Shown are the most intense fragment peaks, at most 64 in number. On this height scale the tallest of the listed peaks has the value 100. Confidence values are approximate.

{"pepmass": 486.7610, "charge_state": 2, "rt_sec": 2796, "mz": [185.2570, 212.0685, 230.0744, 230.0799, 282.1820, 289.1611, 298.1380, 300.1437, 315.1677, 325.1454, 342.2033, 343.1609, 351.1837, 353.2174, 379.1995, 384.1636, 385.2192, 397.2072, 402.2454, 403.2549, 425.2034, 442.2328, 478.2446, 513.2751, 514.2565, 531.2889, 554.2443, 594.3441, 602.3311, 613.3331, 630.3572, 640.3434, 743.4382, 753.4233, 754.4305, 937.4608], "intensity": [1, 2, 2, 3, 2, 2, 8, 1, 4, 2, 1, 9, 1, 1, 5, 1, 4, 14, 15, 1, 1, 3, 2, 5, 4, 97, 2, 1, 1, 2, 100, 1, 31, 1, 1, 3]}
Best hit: DNLVELNR (0.99)
Modifications: none
Error: +3.9 ppm
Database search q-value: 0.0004
Protein: Uncharacterized protein (A0A6M4B9T0)
Precursor neutral mass: 971.507 Da
Order not fixed by the main ion series: D1-N2, N7-R8
Matched peaks:
212.07: b2-H2O
230.08: b2
289.16: y2
315.17: a3
342.20: internal LVE
343.16: b3
385.22: y3-NH3
402.25: y3
425.20: b4-NH3
442.23: b4
478.24: precursor-NH3++
513.28: y4-H2O
514.26: y4-NH3
531.29: y4
554.24: b5-NH3
613.33: y5-NH3
630.36: y5
743.44: y6

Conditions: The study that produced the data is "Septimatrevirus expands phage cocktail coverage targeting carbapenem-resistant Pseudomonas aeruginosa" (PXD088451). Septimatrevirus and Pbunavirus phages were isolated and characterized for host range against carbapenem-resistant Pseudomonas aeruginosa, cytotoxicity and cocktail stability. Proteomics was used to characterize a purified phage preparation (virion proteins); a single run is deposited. Protease: trypsin. Acquisition was done on timsTOF HT.